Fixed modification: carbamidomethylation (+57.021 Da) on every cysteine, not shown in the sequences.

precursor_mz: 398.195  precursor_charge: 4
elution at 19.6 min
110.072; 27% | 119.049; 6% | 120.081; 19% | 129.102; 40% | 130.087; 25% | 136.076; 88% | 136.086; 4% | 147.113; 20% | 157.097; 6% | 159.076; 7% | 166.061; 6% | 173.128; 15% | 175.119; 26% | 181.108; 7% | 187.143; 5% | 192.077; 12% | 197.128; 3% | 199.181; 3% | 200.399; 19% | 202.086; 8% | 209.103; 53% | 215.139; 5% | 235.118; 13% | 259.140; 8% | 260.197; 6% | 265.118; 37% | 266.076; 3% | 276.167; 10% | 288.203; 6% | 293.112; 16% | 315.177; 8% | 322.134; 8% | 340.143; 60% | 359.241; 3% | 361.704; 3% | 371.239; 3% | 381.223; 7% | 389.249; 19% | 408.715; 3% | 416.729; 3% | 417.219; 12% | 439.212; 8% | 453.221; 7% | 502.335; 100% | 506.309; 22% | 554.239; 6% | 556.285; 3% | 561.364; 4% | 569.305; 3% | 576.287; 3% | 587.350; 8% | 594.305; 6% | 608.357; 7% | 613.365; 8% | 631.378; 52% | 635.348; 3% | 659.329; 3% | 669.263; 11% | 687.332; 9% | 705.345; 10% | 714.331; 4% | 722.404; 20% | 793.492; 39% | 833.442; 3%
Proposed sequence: AHMVDDAQNARPHK 99%
Theoretical neutral mass: 1588.7529 Da | Matched intensity: 33% | Cleavages seen: 9 of 13 | From protein: Heterogeneous nuclear ribonucleoprotein A1, A2/B1 homolog isoform X1 (552027, A0A7M7GPH2) | Location: 68-81
Peak annotations:
- y1, 147.113
- y3, 381.223
- y5, 608.357
- y6, 722.404
- y6 2+, 361.704
- y10 2+, 576.287
- b2, 209.103
- b3, 340.143
- b4, 439.212
- b5, 554.239
- b6, 669.263
- y1-H2O, 129.102
- y1-NH3, 130.087
- y7-NH3, 833.442
- y7-NH3 2+, 417.219
- b3-H2O, 322.134
- a2, 181.108
- imm H, 110.072

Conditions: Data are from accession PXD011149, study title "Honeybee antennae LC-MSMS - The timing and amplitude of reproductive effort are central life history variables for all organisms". Biological source: Apis mellifera. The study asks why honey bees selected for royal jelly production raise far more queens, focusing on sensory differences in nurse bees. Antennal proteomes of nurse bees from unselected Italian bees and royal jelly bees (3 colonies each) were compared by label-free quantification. Nurse bee antennae homogenized in liquid nitrogen, urea/thiourea/CHAPS lysis, trypsin digestion, high pH reversed-phase fractionation into 7 fractions; nano-LC-MS/MS on Q Exactive HF with EASY-nLC 1200; label-free quantification in PEAKS. The peptides result from digestion with trypsin.